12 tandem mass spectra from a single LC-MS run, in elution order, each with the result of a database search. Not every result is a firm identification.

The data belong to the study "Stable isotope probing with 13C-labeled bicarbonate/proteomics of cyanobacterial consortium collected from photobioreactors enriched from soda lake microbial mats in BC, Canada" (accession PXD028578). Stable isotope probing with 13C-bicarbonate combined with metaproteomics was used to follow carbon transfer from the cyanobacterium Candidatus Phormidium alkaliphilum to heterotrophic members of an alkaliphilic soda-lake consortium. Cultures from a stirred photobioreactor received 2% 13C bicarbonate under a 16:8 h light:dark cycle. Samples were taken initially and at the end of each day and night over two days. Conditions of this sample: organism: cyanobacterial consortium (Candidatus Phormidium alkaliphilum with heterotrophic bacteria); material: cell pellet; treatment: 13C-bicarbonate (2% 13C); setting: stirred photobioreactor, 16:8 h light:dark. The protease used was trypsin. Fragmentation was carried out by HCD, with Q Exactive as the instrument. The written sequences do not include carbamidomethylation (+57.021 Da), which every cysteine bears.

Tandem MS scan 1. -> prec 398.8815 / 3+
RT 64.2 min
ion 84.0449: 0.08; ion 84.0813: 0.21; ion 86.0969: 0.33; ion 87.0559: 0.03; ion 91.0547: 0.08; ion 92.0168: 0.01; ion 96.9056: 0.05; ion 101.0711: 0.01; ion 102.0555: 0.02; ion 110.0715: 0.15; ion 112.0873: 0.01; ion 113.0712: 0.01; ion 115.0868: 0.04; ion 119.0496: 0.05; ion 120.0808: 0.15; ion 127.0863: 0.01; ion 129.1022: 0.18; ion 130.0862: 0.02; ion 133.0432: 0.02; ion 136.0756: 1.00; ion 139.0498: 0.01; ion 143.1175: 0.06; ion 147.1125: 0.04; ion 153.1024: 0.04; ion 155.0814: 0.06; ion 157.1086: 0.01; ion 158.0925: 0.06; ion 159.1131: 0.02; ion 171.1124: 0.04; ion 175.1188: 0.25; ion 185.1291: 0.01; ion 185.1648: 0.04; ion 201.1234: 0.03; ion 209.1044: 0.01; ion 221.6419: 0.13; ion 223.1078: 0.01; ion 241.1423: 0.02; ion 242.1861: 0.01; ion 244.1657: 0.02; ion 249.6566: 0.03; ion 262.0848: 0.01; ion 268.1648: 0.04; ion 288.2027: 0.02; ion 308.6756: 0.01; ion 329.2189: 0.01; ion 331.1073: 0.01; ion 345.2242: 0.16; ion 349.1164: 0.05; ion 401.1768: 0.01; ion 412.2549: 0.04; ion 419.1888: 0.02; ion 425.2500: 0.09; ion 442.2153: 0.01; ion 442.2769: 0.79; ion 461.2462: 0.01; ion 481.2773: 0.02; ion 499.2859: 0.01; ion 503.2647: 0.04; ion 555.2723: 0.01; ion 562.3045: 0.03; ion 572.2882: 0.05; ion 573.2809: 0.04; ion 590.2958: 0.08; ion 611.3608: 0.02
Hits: {"KLTCSYPGIR": "99%"}
Bond coverage: 7 of 9
Assignments: 136.08: imm(Y), 442.28: y4, 86.10: imm(L/I), 175.12: y1, 84.08: imm(K-17), 345.22: y3, 221.64: y4^2, 425.25: y4-17, 590.30: b5, 158.09: y1-17, 155.08: PG internal, 143.12: GI-28 internal, 349.12: TCS internal, 572.29: b5-18, 171.11: GI internal, 503.26: b4, 268.16: PGI internal, 562.30: a5, 288.20: y2, 133.04: imm(C(cam)), 112.09: imm(R-17), 262.08: TC internal, 127.09: PG-28 internal, 242.19: b2, 157.11: y1-18, 331.11: TCS-18 internal

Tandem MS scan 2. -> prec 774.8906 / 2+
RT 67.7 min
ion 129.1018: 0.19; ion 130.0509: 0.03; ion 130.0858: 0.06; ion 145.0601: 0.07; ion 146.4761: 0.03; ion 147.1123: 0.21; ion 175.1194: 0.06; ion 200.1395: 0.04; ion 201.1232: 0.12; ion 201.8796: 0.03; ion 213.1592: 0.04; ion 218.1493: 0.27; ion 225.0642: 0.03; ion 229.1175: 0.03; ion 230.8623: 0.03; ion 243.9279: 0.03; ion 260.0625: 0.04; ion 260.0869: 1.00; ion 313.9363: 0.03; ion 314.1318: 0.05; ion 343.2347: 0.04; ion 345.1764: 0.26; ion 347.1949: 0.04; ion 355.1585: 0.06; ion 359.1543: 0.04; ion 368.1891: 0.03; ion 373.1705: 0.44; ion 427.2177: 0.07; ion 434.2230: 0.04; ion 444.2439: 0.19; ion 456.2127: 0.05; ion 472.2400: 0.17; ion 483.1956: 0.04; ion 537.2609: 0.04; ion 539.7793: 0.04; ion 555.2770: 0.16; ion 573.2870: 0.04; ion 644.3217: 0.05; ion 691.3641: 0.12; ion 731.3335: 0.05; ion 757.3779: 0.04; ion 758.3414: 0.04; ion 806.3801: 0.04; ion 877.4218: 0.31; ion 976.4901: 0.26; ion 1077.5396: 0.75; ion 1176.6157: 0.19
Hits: {"SGDLVTVADKESEAK": "99%"}
Bond coverage: 12 of 14
Assignments: 260.09: b3, 1077.54: y10, 373.17: b4, 877.42: y8, 218.15: y2, 345.18: a4, 976.49: y9, 147.11: y1, 444.24: a5, 1176.62: y11, 129.10: y1-18, 472.24: b5, 555.28: b6-18, 691.36: y6, 201.12: y2-17, 145.06: b2, 355.16: b4-18, 130.09: y1-17, 573.29: b6, 200.14: y2-18, 213.16: LV internal, 806.38: y7, 347.19: y3, 434.22: y4, 229.12: DL internal

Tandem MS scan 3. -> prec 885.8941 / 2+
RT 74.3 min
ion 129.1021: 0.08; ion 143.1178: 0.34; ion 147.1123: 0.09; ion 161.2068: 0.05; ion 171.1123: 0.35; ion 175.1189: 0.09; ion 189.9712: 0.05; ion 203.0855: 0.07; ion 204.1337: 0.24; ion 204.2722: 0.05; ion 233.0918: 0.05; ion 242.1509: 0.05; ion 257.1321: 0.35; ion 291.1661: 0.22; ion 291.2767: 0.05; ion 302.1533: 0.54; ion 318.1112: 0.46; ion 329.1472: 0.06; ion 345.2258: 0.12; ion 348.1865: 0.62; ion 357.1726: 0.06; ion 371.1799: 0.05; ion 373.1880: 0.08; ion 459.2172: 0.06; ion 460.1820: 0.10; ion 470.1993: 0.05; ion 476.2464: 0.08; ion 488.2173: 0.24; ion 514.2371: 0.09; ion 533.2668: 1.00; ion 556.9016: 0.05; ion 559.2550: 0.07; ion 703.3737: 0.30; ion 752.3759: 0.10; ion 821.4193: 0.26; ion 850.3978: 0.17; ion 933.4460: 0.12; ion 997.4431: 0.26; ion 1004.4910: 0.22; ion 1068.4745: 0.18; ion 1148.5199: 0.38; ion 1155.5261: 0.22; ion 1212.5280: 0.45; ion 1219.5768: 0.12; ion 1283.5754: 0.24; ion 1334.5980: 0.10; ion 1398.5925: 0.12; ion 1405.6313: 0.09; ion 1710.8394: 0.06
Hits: {"AVMADAGSAM[+15.9949]M[+15.9949]GIGQGSGK": "99%"}
Bond coverage: 16 of 18
Assignments: 533.27: y6, 348.19: y4, 302.15: b3, 318.11: MAD internal, 1212.53: y13, 171.11: b2, 143.12: a2, 703.37: y8, 997.44: y10, 204.13: y2, 1283.58: y14, 488.22: b5, 1155.53: y12, 291.17: y3, 1068.47: y11, 850.40: y9, 1398.59: y15, 933.45: y10-64, 1219.58: y14-64, 1334.60: y15-64, 147.11: y1, 1405.63: y16-64, 476.25: y5, 373.19: b4, 129.10: y1-18, 559.26: b6, 203.09: MA internal, 459.22: y5-17, 470.20: b5-18

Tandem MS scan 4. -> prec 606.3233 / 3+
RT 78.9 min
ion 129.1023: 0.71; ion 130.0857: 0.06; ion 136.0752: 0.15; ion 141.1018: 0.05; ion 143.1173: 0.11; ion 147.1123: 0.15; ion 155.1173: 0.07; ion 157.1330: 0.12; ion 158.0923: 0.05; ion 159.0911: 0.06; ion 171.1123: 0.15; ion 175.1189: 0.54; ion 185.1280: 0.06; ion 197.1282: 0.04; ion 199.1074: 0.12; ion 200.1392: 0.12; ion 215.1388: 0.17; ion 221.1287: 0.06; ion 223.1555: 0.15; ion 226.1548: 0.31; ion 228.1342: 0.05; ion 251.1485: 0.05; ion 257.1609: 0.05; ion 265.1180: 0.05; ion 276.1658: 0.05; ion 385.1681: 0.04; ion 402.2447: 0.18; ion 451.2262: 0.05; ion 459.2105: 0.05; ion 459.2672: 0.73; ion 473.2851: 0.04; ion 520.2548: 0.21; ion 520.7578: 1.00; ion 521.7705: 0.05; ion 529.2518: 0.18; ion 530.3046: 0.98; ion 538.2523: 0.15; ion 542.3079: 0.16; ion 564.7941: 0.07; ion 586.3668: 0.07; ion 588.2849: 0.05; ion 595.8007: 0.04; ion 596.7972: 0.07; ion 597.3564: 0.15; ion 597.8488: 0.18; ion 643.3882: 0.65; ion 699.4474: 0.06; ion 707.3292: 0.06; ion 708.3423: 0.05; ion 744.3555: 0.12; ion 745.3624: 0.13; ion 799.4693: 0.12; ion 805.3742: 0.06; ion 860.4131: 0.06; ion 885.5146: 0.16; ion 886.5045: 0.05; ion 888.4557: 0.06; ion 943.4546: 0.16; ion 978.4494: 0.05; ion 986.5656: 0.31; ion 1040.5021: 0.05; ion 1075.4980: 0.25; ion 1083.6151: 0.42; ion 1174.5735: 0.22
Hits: {"VMM[+15.9949]RPASAGTGVIAGGAVR": "55%", "VM[+15.9949]MRPASAGTGVIAGGAVR": "35%"}
Positional isomers that this scan does not fully resolve.
Assignments (best match): 530.30: y6, 459.27: y5, 643.39: y7, 175.12: y1, 1075.50: b11, 1174.57: b12, 529.25: b11-18^2, 402.24: y4, 538.25: b11^2, 799.47: y9, 860.41: b8, 228.13: GAV internal, 257.16: y2-17, 158.09: y1-17

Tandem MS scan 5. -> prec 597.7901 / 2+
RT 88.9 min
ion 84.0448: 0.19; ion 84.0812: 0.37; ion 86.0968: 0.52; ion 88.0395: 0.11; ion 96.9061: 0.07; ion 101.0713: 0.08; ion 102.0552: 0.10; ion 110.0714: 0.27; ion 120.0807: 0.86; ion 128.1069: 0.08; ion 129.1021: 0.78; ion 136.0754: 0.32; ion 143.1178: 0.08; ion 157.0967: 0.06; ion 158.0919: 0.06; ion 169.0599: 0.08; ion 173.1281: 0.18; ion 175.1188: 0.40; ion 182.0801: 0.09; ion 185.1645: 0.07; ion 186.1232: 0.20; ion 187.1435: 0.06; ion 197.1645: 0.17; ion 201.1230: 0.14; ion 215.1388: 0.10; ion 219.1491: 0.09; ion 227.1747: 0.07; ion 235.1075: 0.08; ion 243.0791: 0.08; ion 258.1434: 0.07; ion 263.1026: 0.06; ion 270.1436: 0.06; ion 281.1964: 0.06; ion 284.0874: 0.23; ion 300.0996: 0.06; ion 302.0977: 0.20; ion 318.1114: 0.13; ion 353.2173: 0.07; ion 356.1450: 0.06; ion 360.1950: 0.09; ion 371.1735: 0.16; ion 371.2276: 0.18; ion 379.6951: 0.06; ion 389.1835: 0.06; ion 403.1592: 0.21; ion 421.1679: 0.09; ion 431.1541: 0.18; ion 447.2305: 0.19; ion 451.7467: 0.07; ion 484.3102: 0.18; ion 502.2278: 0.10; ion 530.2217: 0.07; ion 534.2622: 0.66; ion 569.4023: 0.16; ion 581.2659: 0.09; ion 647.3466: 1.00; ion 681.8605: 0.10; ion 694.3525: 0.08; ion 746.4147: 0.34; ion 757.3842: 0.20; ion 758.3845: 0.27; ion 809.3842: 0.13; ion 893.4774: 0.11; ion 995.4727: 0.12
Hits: {"EGDFVLSSGQR": "99%"}
Bond coverage: 7 of 10
Assignments: 647.35: y6, 120.08: imm(F), 534.26: y5, 86.10: imm(L/I), 175.12: y1, 746.41: y7, 284.09: b3-18, 302.10: b3, 447.23: y4, 84.04: imm(E-18), 431.15: b4-18, 173.13: LS-28 internal, 201.12: LS internal, 88.04: imm(D), 893.48: y8, 102.06: a1, 360.20: y3, 101.07: imm(Q), 235.11: DF-28 internal, 169.06: b2-18, 530.22: b5-18, 263.10: DF internal, 158.09: y1-17

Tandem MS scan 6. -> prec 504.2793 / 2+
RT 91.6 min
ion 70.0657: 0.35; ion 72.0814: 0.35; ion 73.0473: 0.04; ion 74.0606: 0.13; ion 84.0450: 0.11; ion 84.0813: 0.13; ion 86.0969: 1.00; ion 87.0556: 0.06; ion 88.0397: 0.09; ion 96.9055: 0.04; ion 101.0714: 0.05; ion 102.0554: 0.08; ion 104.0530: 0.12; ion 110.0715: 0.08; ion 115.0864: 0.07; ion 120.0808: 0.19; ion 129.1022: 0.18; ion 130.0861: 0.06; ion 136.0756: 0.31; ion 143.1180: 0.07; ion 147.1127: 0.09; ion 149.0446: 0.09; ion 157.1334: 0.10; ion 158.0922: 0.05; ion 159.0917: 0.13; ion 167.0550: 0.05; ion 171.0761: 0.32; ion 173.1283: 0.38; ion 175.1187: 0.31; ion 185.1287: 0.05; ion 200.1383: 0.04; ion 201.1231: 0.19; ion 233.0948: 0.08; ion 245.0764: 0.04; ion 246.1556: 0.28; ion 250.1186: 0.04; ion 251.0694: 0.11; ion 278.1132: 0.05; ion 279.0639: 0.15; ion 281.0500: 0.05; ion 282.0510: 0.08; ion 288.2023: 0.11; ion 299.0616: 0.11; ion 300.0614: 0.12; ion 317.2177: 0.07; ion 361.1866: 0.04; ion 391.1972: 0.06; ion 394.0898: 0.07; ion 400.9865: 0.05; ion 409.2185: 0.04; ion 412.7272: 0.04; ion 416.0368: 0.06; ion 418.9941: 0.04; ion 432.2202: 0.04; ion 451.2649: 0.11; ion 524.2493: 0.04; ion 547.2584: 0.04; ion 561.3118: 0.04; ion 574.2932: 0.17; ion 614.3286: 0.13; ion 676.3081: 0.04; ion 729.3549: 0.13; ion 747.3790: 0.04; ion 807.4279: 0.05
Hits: {"SLNNYVGLK": "90%"}
Bond coverage: 3 of 8
Assignments: 86.10: imm(L/I), 173.13: a2, 72.08: imm(V), 136.08: imm(Y), 201.12: b2, 129.10: y1-18, 84.08: imm(K-17), 147.11: y1, 317.22: y3, 87.06: imm(N), 130.09: y1-17, 807.43: y7

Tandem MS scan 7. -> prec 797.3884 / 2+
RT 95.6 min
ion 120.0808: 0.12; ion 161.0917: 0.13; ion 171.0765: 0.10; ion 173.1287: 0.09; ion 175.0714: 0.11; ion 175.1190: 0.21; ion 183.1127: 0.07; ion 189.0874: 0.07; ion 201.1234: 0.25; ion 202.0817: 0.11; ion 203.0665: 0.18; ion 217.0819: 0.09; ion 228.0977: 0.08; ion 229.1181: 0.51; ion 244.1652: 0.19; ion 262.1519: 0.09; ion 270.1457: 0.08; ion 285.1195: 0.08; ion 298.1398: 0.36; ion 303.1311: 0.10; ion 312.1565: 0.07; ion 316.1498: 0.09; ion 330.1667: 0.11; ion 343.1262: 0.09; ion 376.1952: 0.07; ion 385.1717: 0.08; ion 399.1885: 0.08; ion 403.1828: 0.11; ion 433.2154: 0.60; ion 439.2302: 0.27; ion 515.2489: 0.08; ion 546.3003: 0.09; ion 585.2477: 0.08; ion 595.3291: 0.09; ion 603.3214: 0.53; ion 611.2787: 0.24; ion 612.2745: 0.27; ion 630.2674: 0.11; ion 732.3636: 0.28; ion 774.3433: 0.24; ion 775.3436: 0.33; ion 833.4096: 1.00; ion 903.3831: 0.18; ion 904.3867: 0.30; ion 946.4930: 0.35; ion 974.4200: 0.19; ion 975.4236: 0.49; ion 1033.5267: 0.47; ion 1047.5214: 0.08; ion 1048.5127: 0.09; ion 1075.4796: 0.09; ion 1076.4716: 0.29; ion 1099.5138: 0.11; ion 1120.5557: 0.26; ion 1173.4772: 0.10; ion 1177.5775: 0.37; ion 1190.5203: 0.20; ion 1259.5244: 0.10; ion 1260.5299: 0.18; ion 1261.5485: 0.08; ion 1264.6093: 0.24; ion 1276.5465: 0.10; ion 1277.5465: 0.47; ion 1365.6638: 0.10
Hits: {"IDTSGSSITEGIGNSR": "99%"}
Bond coverage: 14 of 15
Assignments: 833.41: y8, 433.22: y4, 603.32: y6, 229.12: b2, 1033.53: y10, 1177.58: y12, 946.49: y9, 732.36: y7, 1120.56: y11, 201.12: a2, 1264.61: y13, 175.12: y1, 161.09: TS-28 internal, 202.08: NS internal, 330.17: b3, 630.27: b7-18, 175.07: SS internal, 171.08: TS-18 internal, 1365.66: y14, 546.30: y5, 262.15: y2, 217.08: DT internal, 399.19: b4-18, 376.20: y3, 312.16: b3-18, 189.09: TS internal
Apparently also in the isolation window: DSISNTAEYGDYTR (2+), giving 203.07: b2, 316.15: b3, 403.18: b4, 439.23: y3, 611.28: y5, 774.34: y6, 903.38: y7, 974.42: y8, 1276.55: y11

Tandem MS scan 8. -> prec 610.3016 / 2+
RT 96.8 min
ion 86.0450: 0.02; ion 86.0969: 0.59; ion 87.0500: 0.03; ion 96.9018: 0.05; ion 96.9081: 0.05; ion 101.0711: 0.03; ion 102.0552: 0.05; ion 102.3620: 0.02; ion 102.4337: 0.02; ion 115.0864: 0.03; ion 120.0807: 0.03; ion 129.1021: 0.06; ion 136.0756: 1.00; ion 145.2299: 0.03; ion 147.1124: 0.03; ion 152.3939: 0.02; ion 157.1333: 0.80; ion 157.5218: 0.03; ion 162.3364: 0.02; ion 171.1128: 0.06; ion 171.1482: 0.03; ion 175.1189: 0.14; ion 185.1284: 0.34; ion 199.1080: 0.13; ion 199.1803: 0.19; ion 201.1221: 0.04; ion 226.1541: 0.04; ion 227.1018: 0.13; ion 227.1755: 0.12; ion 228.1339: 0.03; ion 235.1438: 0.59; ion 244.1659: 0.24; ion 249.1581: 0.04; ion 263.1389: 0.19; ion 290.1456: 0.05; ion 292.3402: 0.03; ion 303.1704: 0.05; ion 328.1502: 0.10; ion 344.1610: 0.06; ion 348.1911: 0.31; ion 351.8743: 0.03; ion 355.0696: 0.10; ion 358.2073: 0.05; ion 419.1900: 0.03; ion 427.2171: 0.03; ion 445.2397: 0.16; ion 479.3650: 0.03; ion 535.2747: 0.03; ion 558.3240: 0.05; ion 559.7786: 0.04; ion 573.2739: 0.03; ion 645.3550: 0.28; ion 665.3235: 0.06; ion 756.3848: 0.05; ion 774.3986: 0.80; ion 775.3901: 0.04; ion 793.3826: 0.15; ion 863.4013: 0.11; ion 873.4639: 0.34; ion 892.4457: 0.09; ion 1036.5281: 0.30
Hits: {"TPEVQFVEDR": "90%"}
Bond coverage: 8 of 9
Assignments: 793.38: y6, 175.12: y1, 199.11: b2, 328.15: b3, 892.45: y7, 171.11: a2, 665.32: y5, 290.15: y2, 102.06: imm(E), 559.78: y9^2, 101.07: imm(Q), 427.22: b4, 419.19: y3, 120.08: imm(F)
Apparently also in the isolation window: AIYVESLSNPK (2+), giving 147.11: y1, 185.13: b2, 244.17: y2, 348.19: b3, 358.21: y3, 445.24: y4, 558.32: y5, 645.36: y6, 774.40: y7, 873.46: y8, 1036.53: y9

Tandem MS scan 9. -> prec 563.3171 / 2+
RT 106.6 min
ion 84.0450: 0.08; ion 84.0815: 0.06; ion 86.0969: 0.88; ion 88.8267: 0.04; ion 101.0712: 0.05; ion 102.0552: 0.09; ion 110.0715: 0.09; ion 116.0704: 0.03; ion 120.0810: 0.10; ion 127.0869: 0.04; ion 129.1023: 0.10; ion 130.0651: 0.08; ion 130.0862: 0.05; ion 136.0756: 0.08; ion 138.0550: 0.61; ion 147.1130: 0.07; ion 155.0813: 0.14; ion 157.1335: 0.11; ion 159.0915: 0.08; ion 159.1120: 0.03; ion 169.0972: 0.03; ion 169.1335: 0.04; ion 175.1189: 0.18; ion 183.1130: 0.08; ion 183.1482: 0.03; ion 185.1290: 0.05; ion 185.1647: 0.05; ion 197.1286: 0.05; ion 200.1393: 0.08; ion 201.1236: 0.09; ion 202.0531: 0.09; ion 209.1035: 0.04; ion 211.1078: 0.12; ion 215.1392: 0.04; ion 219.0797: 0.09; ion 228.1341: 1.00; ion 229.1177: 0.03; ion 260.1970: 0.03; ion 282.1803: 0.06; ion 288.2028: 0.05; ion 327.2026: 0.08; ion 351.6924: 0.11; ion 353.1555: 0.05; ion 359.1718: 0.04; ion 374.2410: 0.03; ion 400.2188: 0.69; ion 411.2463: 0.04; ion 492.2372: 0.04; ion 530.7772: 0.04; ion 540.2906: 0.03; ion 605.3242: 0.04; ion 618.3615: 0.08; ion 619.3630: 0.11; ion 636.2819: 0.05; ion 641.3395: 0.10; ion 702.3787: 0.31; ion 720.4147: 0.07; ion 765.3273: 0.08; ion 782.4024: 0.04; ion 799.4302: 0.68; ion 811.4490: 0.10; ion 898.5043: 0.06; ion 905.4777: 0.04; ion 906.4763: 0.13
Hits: {"LNVPPLTSER": "99%"}
Bond coverage: 6 of 9
Assignments: 228.13: b2, 86.10: imm(L/I), 400.22: y7^2, 799.43: y7, 702.38: y6, 175.12: y1, 211.11: b2-17, 351.69: y6^2, 102.06: imm(E), 84.05: imm(E-18), 200.14: a2, 327.20: b3, 898.50: y8, 197.13: VP internal, 169.13: VP-28 internal, 605.32: y5, 782.40: y7-17, 492.24: y4, 215.14: LT internal
Apparently also in the isolation window: HAGSPWELGLTEVHR (3+), giving 209.10: b2, 353.16: b4, 411.25: y3, 540.29: y4, 641.34: y5, 765.33: b7

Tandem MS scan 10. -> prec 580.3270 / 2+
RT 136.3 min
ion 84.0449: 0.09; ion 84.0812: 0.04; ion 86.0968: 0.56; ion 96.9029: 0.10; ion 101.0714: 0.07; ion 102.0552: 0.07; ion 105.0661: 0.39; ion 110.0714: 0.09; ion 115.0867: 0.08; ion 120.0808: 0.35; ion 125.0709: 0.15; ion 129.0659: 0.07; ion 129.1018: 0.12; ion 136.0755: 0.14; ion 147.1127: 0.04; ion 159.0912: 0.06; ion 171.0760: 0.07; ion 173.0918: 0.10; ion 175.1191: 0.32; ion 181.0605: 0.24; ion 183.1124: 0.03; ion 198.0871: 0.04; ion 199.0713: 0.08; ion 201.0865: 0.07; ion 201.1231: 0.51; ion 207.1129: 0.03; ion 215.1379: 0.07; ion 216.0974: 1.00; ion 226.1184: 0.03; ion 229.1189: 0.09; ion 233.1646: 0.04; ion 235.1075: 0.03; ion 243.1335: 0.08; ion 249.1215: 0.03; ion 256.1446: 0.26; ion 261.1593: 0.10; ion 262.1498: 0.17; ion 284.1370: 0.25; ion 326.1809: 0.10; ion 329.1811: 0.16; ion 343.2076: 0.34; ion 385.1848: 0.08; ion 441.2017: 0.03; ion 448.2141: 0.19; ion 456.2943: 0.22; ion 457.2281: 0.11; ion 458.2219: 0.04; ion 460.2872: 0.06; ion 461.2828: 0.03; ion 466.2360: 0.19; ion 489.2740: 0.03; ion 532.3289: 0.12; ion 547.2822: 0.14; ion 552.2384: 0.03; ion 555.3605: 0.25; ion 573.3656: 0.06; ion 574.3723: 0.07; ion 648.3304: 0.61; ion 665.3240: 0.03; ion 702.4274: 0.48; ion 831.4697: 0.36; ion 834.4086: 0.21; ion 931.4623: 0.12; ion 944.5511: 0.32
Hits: {"SQLEFVIPAR": "99%"}
Bond coverage: 7 of 9
Assignments: 216.10: b2, 86.10: imm(L/I), 702.43: y6, 831.47: y7, 120.08: imm(F), 343.21: y3, 175.12: y1, 944.55: y8, 555.36: y5, 456.29: y4, 329.18: b3, 326.18: y3-17, 84.04: imm(E-18), 199.07: b2-17, 243.13: LE internal, 102.06: imm(E), 101.07: imm(Q), 215.14: LE-28 internal, 458.22: b4, 198.09: b2-18, 441.20: b4-17

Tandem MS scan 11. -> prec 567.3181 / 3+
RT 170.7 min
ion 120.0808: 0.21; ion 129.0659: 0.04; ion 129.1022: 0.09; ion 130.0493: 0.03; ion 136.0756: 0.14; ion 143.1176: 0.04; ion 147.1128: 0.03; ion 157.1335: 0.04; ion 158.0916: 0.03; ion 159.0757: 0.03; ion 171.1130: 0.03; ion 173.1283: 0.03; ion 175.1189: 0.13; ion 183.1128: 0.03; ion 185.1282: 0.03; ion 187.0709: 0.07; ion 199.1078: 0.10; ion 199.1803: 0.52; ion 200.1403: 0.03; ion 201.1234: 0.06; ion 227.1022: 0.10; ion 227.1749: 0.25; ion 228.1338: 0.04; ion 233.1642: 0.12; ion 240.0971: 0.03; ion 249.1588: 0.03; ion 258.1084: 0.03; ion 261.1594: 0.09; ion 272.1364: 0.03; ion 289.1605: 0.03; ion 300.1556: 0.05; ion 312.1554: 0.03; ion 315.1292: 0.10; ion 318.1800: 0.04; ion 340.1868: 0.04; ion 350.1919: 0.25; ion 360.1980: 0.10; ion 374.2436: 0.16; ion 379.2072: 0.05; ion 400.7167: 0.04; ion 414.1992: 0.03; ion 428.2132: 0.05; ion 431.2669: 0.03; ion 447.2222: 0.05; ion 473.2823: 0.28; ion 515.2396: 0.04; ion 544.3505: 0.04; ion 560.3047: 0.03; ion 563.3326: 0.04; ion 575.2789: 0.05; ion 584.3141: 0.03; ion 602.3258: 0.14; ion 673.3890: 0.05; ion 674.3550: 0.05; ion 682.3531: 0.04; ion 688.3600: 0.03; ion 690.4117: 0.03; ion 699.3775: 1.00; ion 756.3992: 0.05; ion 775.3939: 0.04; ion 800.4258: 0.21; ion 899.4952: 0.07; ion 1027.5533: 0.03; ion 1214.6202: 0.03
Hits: {"IIFLGEQVTPELANR": "99%"}
Bond coverage: 12 of 14
Assignments: 699.38: y6, 199.18: a2, 473.28: y4, 227.17: b2, 350.19: y6^2, 120.08: imm(F), 800.43: y7, 374.24: b3, 602.33: y5, 175.12: y1, 233.16: IF-28 internal, 227.10: PE internal, 315.13: GEQ internal, 199.11: TP internal, 360.20: y3, 261.16: IF internal, 187.07: GE internal, 899.50: y8, 201.12: VT internal, 447.22: FLGE internal, 673.39: b6, 428.21: LGEQ internal, 300.16: LGE internal, 228.13: QV internal, 143.12: LG-28 internal, 682.35: y6-17, 340.19: PEL internal, 157.13: LA-28 internal, 400.72: y7^2, 318.18: FLG internal, 544.35: b5, 171.11: LG internal, 173.13: VT-28 internal, 183.11: VT-18 internal, 1027.55: y9, 584.31: y5-18, 414.20: GEQV internal, 431.27: IFLG internal, 258.11: EQ internal, 185.13: LA internal, 289.16: y2, 200.14: QV-28 internal, 272.14: y2-17, 158.09: y1-17, 240.10: EQ-18 internal, 159.08: GE-28 internal

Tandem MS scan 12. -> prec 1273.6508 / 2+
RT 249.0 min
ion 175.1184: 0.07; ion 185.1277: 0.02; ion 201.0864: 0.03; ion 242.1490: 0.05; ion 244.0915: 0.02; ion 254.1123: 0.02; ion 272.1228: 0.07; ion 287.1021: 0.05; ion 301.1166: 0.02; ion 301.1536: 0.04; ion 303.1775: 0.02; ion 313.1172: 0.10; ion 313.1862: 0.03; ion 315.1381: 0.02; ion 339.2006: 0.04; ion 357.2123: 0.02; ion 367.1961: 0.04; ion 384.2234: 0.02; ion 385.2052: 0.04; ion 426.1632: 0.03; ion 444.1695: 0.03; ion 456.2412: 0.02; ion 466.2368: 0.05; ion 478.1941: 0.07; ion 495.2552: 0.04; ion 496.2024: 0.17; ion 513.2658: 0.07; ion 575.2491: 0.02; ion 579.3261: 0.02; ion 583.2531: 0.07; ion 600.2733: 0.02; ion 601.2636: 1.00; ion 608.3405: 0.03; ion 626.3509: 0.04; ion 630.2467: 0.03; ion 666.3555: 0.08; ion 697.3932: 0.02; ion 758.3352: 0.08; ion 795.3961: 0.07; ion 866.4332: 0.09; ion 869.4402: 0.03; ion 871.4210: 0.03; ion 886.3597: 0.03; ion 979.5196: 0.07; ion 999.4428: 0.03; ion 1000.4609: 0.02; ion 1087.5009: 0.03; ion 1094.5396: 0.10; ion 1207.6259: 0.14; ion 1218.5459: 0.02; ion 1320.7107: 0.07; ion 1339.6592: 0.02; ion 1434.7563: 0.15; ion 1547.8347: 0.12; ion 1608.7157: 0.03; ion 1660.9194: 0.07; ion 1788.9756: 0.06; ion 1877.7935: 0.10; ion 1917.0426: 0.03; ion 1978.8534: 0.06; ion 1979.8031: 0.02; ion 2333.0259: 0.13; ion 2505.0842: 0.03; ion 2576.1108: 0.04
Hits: {"GDAAEWQQLLNLLDLAESLYQR": "99%"}
Bond coverage: 18 of 21
Assignments: 1434.76: y12, 1207.63: y10, 1547.83: y13, 1094.54: y9, 866.43: y7, 666.36: y5, 1660.92: y14, 272.12: AAE internal, 979.52: y8, 1320.71: y11, 795.40: y6, 175.12: y1, 1788.98: y15, 466.24: y3, 1917.04: y16, 999.44: b9, 444.17: b5, 630.25: b6, 886.36: b8, 426.16: b5-18, 579.33: y4, 303.18: y2, 244.09: b3, 1339.66: b12, 254.11: AAE-18 internal, 456.24: NLLD internal